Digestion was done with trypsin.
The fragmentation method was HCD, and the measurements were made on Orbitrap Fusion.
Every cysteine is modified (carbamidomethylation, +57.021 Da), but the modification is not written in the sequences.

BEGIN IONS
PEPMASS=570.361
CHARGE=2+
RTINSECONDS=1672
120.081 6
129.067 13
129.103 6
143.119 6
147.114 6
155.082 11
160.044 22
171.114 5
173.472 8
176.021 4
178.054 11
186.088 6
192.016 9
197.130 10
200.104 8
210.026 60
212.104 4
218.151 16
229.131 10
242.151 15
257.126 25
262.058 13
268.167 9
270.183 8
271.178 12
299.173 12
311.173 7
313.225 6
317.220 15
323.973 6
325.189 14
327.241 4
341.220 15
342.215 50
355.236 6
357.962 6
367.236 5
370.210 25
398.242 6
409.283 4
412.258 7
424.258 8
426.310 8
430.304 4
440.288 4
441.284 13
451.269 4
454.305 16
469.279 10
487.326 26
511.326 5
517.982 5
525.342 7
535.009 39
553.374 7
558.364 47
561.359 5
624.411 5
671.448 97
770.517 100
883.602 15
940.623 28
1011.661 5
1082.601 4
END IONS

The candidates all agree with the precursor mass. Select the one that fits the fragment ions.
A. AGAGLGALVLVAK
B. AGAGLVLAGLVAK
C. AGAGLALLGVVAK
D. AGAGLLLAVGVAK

Candidate B.

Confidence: 99%
Assignments:
770.517  y8
671.448  y7
342.215  a5
558.364  y6
940.623  y10
487.326  y5
370.210  b5
257.126  b4
218.151  y2
341.220  int. AGLV
242.151  int. AGL
317.220  y3
883.602  y9
441.284  a6
129.067  b2
299.173  int. GAGL
469.279  b6
229.131  a4
270.183  int. GLV
200.104  b3
129.103  y1-H2O
355.236  int. LAGL
147.114  y1
186.088  int. GAG
143.119  int. GL-CO
561.359  p-H2O++
171.114  int. GL
1011.661  y11
451.269  b6-H2O
430.304  y4